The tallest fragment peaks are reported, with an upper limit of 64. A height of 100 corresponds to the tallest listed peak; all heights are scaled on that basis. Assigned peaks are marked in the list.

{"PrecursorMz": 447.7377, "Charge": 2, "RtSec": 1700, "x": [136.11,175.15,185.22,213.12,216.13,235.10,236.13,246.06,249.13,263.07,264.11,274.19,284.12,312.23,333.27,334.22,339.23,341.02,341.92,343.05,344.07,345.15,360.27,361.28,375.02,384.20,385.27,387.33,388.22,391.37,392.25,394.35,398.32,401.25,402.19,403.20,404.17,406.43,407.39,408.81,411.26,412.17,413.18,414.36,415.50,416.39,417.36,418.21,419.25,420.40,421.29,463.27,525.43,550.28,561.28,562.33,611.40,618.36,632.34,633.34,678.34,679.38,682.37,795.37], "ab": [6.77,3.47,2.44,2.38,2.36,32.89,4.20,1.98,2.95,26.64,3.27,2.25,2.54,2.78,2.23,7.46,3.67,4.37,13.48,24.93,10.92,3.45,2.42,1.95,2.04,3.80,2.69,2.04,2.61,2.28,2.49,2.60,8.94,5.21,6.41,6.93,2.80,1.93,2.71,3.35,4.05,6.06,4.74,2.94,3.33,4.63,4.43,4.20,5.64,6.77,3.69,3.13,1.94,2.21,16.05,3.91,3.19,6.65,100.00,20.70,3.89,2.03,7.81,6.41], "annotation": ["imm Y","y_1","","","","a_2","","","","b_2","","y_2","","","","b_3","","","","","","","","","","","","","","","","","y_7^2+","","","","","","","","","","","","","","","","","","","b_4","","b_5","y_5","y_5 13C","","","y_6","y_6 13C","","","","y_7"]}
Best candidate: VYAESAVR
Confidence: 99%
Modifications: none; Chemical formula: C39H63N11O13; Calculated mass: 893.4607 Da; Cleavages seen: 7 of 7; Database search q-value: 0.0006; Source protein: Uncharacterized protein (TCDM_00466, V5BS76); Residues: 400-407; Precursor neutral mass: 893.461 Da

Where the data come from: organism=Trypanosoma cruzi Dm28c. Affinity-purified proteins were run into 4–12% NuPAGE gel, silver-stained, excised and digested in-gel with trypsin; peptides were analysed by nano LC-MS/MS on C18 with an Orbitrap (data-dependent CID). Sample conditions: strain: Dm28c; genotype: wild type. The proteins underwent trypsin digestion. The peptides were measured on LTQ Orbitrap XL ETD. MS2 resolution: low (0.5 m/z tolerance).